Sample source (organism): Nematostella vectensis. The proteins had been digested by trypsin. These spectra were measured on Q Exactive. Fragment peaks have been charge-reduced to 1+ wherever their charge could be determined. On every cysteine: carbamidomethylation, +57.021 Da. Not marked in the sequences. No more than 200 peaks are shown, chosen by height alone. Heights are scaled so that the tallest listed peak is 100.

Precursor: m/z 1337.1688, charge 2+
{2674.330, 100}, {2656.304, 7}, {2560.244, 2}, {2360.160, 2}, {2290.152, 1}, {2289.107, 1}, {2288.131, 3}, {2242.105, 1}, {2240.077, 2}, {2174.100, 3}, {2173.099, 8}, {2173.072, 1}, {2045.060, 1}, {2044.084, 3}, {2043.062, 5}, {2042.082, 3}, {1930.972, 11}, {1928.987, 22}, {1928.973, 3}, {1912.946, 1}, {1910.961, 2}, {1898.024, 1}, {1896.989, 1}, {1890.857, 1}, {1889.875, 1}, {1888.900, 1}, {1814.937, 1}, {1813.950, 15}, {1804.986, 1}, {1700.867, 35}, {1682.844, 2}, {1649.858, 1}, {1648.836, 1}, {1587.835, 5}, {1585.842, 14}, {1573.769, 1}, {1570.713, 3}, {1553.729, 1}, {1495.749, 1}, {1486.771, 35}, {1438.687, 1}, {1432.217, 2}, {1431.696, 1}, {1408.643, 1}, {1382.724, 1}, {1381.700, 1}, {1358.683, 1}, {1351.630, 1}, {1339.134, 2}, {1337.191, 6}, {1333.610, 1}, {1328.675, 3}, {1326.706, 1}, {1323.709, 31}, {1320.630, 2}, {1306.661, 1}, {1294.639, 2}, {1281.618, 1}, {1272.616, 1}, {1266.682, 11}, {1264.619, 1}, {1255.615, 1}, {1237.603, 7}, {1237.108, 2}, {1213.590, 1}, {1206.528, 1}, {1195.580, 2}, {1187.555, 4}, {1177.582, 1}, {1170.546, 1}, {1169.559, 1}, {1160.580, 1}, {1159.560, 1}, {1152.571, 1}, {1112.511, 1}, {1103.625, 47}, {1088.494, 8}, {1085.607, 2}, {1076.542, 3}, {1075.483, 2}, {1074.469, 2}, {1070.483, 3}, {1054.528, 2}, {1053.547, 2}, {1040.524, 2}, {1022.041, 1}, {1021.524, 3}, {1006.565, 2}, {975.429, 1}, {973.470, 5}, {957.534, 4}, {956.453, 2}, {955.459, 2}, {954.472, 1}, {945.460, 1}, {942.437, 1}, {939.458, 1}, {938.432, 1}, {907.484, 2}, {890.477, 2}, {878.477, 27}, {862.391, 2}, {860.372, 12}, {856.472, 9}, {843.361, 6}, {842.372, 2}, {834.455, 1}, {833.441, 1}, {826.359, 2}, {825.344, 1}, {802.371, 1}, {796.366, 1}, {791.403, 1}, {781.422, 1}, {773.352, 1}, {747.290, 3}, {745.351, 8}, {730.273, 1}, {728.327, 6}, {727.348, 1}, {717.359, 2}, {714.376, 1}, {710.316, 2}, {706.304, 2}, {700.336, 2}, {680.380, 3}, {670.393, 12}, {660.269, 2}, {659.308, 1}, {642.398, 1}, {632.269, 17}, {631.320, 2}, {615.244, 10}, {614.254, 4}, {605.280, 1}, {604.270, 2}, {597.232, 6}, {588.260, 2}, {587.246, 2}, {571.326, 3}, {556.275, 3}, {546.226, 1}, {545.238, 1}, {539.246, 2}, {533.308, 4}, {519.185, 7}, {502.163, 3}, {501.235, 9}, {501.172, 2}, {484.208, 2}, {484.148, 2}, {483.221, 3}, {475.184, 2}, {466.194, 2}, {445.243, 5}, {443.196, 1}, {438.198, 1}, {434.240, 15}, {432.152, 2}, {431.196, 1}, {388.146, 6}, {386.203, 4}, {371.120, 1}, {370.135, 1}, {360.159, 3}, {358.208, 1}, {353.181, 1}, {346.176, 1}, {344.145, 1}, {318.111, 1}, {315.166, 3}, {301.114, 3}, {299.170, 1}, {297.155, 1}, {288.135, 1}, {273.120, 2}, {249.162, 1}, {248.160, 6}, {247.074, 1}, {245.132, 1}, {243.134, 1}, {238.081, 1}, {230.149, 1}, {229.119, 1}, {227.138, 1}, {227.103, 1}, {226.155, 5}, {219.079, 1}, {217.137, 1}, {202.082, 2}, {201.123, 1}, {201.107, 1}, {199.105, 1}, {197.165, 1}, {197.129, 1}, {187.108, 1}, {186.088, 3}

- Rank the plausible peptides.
  ISNADMIDIDVYGYPKPTFVWTK (99%)

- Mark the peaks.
  y9: 1103.625
y12: 1486.771
y14: 1700.867
y11: 1323.709
y7: 878.477
b6: 632.269
y3: 434.240
y15: 1813.950
y13: 1585.842
internal-PKPTFV: 670.393
b8: 860.372
y10: 1266.682
b6-17: 615.244
b5: 501.235
y18: 2173.099
b7: 745.351
b10: 1088.494
b7-17: 728.327
internal-SNAD: 388.146
y2: 248.160
b8-17: 843.361
b9: 973.470
internal-PK: 226.155
internal-PTFV: 445.243
b6-18: 614.254
b4: 386.203
y4: 533.308
b11: 1187.555
y16: 1928.973
b14: 1570.713
internal-NAD: 301.114
y5: 680.380
y17^2+: 1021.524
b5-18: 483.221
internal-NA: 186.088
internal-DMI: 360.159
b10-18: 1070.483
y18 13C: 2174.100
y19: 2288.131
internal-PKPTF: 571.326
b3: 315.166
y17: 2042.082
y8: 1006.565
y22: 2560.244
b8-18: 842.372
y14-18: 1682.844
internal-SNA: 273.120
b5-17: 484.208
internal-NADM: 432.152
y9-18: 1085.607
internal-PTFVW: 631.320
internal-SN: 202.082
y15^2+: 907.484
y16-18: 1910.961
internal-DMID: 475.184
y21^2+: 1237.108
a7: 717.359
b9-18: 955.459
b20: 2240.077
internal-DM: 247.074
b7-18: 727.348
internal-ADMI: 431.196
b3-18: 297.155
internal-DID: 344.145
b2: 201.123
a4: 358.208
internal-ADM: 318.111
internal-MI-28: 217.137
y2-18: 230.149
b11-17: 1170.546
internal-PTF: 346.176
b12-17: 1333.610
b11-18: 1169.559
internal-ID: 229.119
y2 13C: 249.162
internal-WT: 288.135
y6: 781.422
a11: 1159.560
internal-MI: 245.132
b21^2+: 1213.590
b22-17^2+: 1255.615
internal-DM-28: 219.079

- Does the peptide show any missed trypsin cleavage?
  None were missed.

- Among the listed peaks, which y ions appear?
  y2, y3, y4, y5, y6, y7, y8, y9, y10, y11, y12, y13, y14, y15, y16, y17, y18, y19, y21 and y22.

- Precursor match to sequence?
  Computed m/z 1337.1671, giving +1.3 ppm error.